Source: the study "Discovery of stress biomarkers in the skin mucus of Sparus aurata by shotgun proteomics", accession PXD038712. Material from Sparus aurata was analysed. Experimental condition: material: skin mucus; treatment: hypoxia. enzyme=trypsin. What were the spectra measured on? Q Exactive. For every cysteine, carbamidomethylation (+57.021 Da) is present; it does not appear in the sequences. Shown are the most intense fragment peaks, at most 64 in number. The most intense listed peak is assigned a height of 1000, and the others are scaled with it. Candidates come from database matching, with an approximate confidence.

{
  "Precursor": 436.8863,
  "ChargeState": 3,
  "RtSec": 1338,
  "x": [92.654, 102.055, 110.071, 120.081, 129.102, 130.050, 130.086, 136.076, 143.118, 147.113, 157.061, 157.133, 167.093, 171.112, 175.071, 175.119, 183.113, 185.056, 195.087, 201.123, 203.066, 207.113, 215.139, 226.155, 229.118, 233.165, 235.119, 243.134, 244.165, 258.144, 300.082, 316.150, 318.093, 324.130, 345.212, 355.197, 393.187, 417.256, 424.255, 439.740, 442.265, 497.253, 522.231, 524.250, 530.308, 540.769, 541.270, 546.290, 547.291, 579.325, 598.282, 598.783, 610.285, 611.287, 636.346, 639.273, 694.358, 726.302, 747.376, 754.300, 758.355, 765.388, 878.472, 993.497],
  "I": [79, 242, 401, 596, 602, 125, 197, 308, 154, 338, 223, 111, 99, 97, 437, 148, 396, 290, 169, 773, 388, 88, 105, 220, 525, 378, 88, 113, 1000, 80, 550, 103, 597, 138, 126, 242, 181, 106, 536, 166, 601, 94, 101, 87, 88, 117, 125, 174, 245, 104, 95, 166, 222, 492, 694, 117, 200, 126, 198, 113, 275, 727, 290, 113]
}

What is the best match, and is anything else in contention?
IDSDLEGHPTPK
ID confidence: 99%

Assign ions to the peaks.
{"y2+": 244.17, "a2+": 201.12, "y7+": 765.39, "y6+": 636.35, "y1-H2O+": 129.10, "y4+": 442.27, "int(DSD)": 318.09, "int(DSD-H2O)": 300.08, "y4-H2O+": 424.26, "b2+": 229.12, "int(DS-CO)": 175.07, "immonium H": 110.07, "int(DS)": 203.07, "y1+": 147.11, "y8+": 878.47, "int(DS-H2O)": 185.06, "immonium E": 102.06, "y2-H2O+": 226.16, "y7-H2O+": 747.38, "y1-NH3+": 130.09, "int(GHPT)": 393.19, "int(GH)": 195.09, "y8++": 439.74, "int(EGH)": 324.13, "y3+": 345.21, "y10++ isotope": 541.27, "y10++": 540.77, "y9+": 993.50, "int(LE)": 243.13, "int(LE-CO)": 215.14, "y5+": 579.33, "b3+": 316.15, "int(GH-CO)": 167.09, "y11++": 598.28, "y9++": 497.25, "int(HP)": 235.12}

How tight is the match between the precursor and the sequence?
Computed m/z 436.8859, giving +1.0 ppm error.